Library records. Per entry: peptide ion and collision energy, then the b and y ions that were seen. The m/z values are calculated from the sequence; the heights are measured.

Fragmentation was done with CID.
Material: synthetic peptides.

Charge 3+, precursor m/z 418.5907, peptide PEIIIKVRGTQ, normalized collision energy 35
{"mz": 147.08, "int": 5} (y1)
{"mz": 227.10, "int": 20} (b2)
{"mz": 231.13, "int": 1} (y4 2+)
{"mz": 280.66, "int": 1} (y5 2+)
{"mz": 305.15, "int": 3} (y3)
{"mz": 340.19, "int": 19} (b3)
{"mz": 344.71, "int": 9} (y6 2+)
{"mz": 347.73, "int": 2} (b6 2+)
{"mz": 397.26, "int": 14} (b7 2+)
{"mz": 401.25, "int": 31} (y7 2+)
{"mz": 453.27, "int": 36} (b4)
{"mz": 457.79, "int": 15} (y8 2+)
{"mz": 461.25, "int": 7} (y4)
{"mz": 475.31, "int": 5} (b8 2+)
{"mz": 503.82, "int": 2} (b9 2+)
{"mz": 514.33, "int": 100} (y9 2+)
{"mz": 554.35, "int": 15} (b10 2+)
{"mz": 560.32, "int": 32} (y5)
{"mz": 566.35, "int": 14} (b5)
{"mz": 578.86, "int": 44} (y10 2+)
{"mz": 688.41, "int": 11} (y6)
{"mz": 694.45, "int": 2} (b6)
{"mz": 801.49, "int": 3} (y7)

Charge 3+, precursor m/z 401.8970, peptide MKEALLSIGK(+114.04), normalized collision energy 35
{"mz": 216.13, "int": 14} (y3 2+)
{"mz": 260.14, "int": 23} (b2)
{"mz": 261.16, "int": 20} (y1)
{"mz": 287.16, "int": 2} (b5 2+)
{"mz": 316.19, "int": 11} (y5 2+)
{"mz": 318.18, "int": 100} (y2)
{"mz": 343.70, "int": 23} (b6 2+)
{"mz": 387.21, "int": 16} (b7 2+)
{"mz": 389.19, "int": 5} (b3)
{"mz": 431.26, "int": 15} (y3)
{"mz": 443.76, "int": 48} (b8 2+)
{"mz": 460.22, "int": 3} (b4)
{"mz": 472.77, "int": 13} (y8 2+)
{"mz": 518.29, "int": 15} (y4)
{"mz": 536.82, "int": 13} (y9 2+)
{"mz": 573.31, "int": 7} (b5)
{"mz": 631.38, "int": 1} (y5)
{"mz": 686.39, "int": 15} (b6)
{"mz": 773.42, "int": 14} (b7)

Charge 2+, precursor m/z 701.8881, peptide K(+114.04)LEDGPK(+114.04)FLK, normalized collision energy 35
{"mz": 260.20, "int": 5} (y2)
{"mz": 329.16, "int": 1} (b5 2+)
{"mz": 356.23, "int": 28} (b2)
{"mz": 407.27, "int": 18} (y3)
{"mz": 485.27, "int": 29} (b3)
{"mz": 498.76, "int": 1} (b7 2+)
{"mz": 572.29, "int": 4} (b8 2+)
{"mz": 580.82, "int": 2} (y9 2+)
{"mz": 600.30, "int": 58} (b4)
{"mz": 628.84, "int": 10} (b9 2+)
{"mz": 649.40, "int": 5} (y4)
{"mz": 657.32, "int": 12} (b5)
{"mz": 746.46, "int": 13} (y5)
{"mz": 754.37, "int": 1} (b6)
{"mz": 803.48, "int": 100} (y6)
{"mz": 918.50, "int": 44} (y7)
{"mz": 996.51, "int": 19} (b7)
{"mz": 1047.55, "int": 80} (y8)
{"mz": 1143.58, "int": 14} (b8)
{"mz": 1160.63, "int": 9} (y9)
{"mz": 1256.66, "int": 19} (b9)

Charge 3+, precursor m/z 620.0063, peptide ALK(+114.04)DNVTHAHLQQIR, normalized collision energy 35
{"mz": 185.13, "int": 2} (b2)
{"mz": 271.65, "int": 2} (b4 2+)
{"mz": 329.21, "int": 2} (y5 2+)
{"mz": 397.74, "int": 9} (y6 2+)
{"mz": 416.26, "int": 4} (y3)
{"mz": 427.27, "int": 43} (b3)
{"mz": 428.73, "int": 11} (b7 2+)
{"mz": 433.25, "int": 6} (y7 2+)
{"mz": 497.26, "int": 4} (b8 2+)
{"mz": 501.78, "int": 15} (y8 2+)
{"mz": 532.78, "int": 4} (b9 2+)
{"mz": 542.29, "int": 9} (b4)
{"mz": 544.32, "int": 17} (y4)
{"mz": 552.31, "int": 20} (y9 2+)
{"mz": 601.31, "int": 54} (b10 2+)
{"mz": 601.84, "int": 65} (y10 2+)
{"mz": 656.34, "int": 4} (b5)
{"mz": 657.40, "int": 19} (y5)
{"mz": 657.85, "int": 7} (b11 2+)
{"mz": 658.86, "int": 50} (y11 2+)
{"mz": 716.38, "int": 100} (y12 2+)
{"mz": 721.88, "int": 6} (b12 2+)
{"mz": 755.40, "int": 6} (b6)
{"mz": 785.91, "int": 7} (b13 2+)
{"mz": 794.46, "int": 17} (y6)
{"mz": 837.45, "int": 74} (y13 2+)
{"mz": 842.45, "int": 9} (b14 2+)
{"mz": 856.45, "int": 6} (b7)
{"mz": 865.50, "int": 9} (y7)
{"mz": 993.51, "int": 4} (b8)
{"mz": 1002.56, "int": 2} (y8)
{"mz": 1064.55, "int": 2} (b9)

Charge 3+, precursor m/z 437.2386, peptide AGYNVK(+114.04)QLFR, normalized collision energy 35
{"mz": 129.07, "int": 6} (b2)
{"mz": 175.12, "int": 26} (y1)
{"mz": 218.14, "int": 4} (y3 2+)
{"mz": 282.17, "int": 7} (y4 2+)
{"mz": 292.13, "int": 6} (b3)
{"mz": 322.19, "int": 54} (y2)
{"mz": 374.19, "int": 42} (b6 2+)
{"mz": 403.24, "int": 52} (y5 2+)
{"mz": 406.17, "int": 13} (b4)
{"mz": 452.77, "int": 15} (y6 2+)
{"mz": 494.76, "int": 7} (b8 2+)
{"mz": 505.24, "int": 37} (b5)
{"mz": 509.79, "int": 29} (y7 2+)
{"mz": 563.33, "int": 100} (y4)
{"mz": 568.30, "int": 7} (b9 2+)
{"mz": 591.32, "int": 59} (y8 2+)
{"mz": 619.84, "int": 36} (y9 2+)
{"mz": 747.38, "int": 8} (b6)
{"mz": 805.47, "int": 2} (y5)
{"mz": 875.44, "int": 3} (b7)

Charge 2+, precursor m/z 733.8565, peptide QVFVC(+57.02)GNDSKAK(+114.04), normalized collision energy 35
{"mz": 228.13, "int": 4} (b2)
{"mz": 261.16, "int": 15} (y1)
{"mz": 332.19, "int": 21} (y2)
{"mz": 375.20, "int": 14} (b3)
{"mz": 460.29, "int": 6} (y3)
{"mz": 474.27, "int": 11} (b4)
{"mz": 497.22, "int": 15} (y8 2+)
{"mz": 546.76, "int": 13} (y9 2+)
{"mz": 547.32, "int": 42} (y4)
{"mz": 603.78, "int": 4} (b11 2+)
{"mz": 620.29, "int": 35} (y10 2+)
{"mz": 634.30, "int": 4} (b5)
{"mz": 662.35, "int": 20} (y5)
{"mz": 669.83, "int": 8} (y11 2+)
{"mz": 691.32, "int": 5} (b6)
{"mz": 776.39, "int": 9} (y6)
{"mz": 805.37, "int": 2} (b7)
{"mz": 833.41, "int": 49} (y7)
{"mz": 920.39, "int": 12} (b8)
{"mz": 993.44, "int": 100} (y8)
{"mz": 1007.43, "int": 2} (b9)
{"mz": 1092.51, "int": 19} (y9)
{"mz": 1135.52, "int": 9} (b10)
{"mz": 1206.56, "int": 12} (b11)
{"mz": 1239.58, "int": 26} (y10)

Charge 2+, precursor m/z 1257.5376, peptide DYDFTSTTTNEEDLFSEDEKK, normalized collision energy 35
{"mz": 394.12, "int": 5} (b3)
{"mz": 404.25, "int": 8} (y3)
{"mz": 519.28, "int": 12} (y4)
{"mz": 541.19, "int": 5} (b4)
{"mz": 642.24, "int": 11} (b5)
{"mz": 648.32, "int": 7} (y5)
{"mz": 729.27, "int": 4} (b6)
{"mz": 735.35, "int": 47} (y6)
{"mz": 792.36, "int": 2} (y13 2+)
{"mz": 830.32, "int": 4} (b7)
{"mz": 842.88, "int": 4} (y14 2+)
{"mz": 882.42, "int": 46} (y7)
{"mz": 893.40, "int": 6} (y15 2+)
{"mz": 931.37, "int": 3} (b8)
{"mz": 936.92, "int": 25} (y16 2+)
{"mz": 987.44, "int": 22} (y17 2+)
{"mz": 995.50, "int": 82} (y8)
{"mz": 1032.42, "int": 3} (b9)
{"mz": 1060.98, "int": 83} (y18 2+)
{"mz": 1110.53, "int": 45} (y9)
{"mz": 1118.49, "int": 35} (y19 2+)
{"mz": 1146.46, "int": 3} (b10)
{"mz": 1184.48, "int": 3} (b20 2+)
{"mz": 1200.02, "int": 93} (y20 2+)
{"mz": 1239.57, "int": 100} (y10)
{"mz": 1275.50, "int": 5} (b11)
{"mz": 1368.62, "int": 32} (y11)
{"mz": 1404.54, "int": 4} (b12)
{"mz": 1482.66, "int": 45} (y12)
{"mz": 1519.57, "int": 12} (b13)
{"mz": 1583.71, "int": 50} (y13)
{"mz": 1632.65, "int": 7} (b14)
{"mz": 1684.75, "int": 47} (y14)
{"mz": 1779.72, "int": 6} (b15)
{"mz": 1785.80, "int": 29} (y15)
{"mz": 1872.83, "int": 30} (y16)
{"mz": 1973.88, "int": 10} (y17)
{"mz": 1995.80, "int": 3} (b17)

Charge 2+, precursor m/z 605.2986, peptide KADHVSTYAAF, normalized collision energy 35
{"mz": 237.12, "int": 7} (y2)
{"mz": 308.16, "int": 1} (y3)
{"mz": 451.72, "int": 3} (b8 2+)
{"mz": 452.23, "int": 5} (b4)
{"mz": 471.22, "int": 2} (y4)
{"mz": 487.24, "int": 26} (b9 2+)
{"mz": 505.73, "int": 1} (y9 2+)
{"mz": 522.76, "int": 100} (b10 2+)
{"mz": 551.29, "int": 13} (b5)
{"mz": 572.27, "int": 2} (y5)
{"mz": 638.33, "int": 3} (b6)
{"mz": 659.30, "int": 3} (y6)
{"mz": 739.37, "int": 4} (b7)
{"mz": 758.37, "int": 2} (y7)
{"mz": 895.43, "int": 1} (y8)
{"mz": 902.44, "int": 9} (b8)
{"mz": 973.47, "int": 16} (b9)
{"mz": 1044.51, "int": 10} (b10)